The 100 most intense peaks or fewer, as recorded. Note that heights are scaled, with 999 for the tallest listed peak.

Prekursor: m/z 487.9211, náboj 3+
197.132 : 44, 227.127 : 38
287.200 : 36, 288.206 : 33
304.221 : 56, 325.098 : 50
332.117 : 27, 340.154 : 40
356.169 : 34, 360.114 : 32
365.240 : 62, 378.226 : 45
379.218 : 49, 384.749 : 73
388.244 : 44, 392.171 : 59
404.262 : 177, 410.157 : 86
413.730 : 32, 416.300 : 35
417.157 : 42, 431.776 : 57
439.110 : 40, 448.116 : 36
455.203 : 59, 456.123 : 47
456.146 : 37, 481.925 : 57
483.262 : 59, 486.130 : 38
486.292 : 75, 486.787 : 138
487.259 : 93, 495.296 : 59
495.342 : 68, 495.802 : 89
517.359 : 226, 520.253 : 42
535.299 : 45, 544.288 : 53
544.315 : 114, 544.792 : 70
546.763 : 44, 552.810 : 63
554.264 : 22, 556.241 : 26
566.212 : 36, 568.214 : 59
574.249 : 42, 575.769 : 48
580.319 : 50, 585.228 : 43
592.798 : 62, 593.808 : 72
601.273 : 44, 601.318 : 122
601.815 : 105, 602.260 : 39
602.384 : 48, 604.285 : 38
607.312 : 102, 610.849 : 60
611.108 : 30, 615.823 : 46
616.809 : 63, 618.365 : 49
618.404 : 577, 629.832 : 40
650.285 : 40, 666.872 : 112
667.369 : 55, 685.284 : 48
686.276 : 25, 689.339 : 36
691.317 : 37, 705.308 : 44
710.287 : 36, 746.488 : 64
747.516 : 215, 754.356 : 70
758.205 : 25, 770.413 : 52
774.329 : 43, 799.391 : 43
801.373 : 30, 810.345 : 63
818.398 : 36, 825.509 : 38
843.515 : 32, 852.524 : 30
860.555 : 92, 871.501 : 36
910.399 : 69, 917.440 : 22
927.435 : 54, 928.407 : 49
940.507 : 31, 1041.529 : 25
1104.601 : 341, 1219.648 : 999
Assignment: EIDDENKTLTKR (prob. 0.99)
PTMs: none
Formula: C60H104N18O24
Theoretical neutral mass: 1460.7471 Da
Explained intensity: 46%
Bonds covered: 9 of 11
Measured neutral mass: 1460.741 Da
Stretches of unproven order: T10-R12
Peak labels: [(1219.65, "y_10"), (618.40, "y_5"), (1104.60, "y_9"), (517.36, "y_4"), (404.26, "y_3"), (601.32, "y_10-18^2"), (666.87, "y_11^2"), (601.82, "y_10-18^2 iso1"), (860.56, "y_7"), (486.29, "y_8-18^2"), (544.79, "y_9-17^2 iso1"), (746.49, "y_6"), (552.81, "y_9^2"), (365.24, "y_6-17^2"), (495.30, "y_8^2"), (481.93, "prec-18^3"), (667.37, "y_11^2 iso1"), (544.29, "y_9-17^2"), (928.41, "b_8-17"), (340.15, "b_3-18"), (843.52, "y_7-17")]

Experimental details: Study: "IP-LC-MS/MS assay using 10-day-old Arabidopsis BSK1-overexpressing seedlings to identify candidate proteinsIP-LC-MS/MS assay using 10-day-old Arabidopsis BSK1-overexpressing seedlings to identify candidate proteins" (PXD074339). Sample species: Arabidopsis thaliana. Recorded for this sample: material: seedlings; time: 10 days; extract: anti-GFP immunoprecipitation. Proteolytic enzyme: trypsin. The instrument in this experiment was timsTOF Pro; ions were fragmented by CID.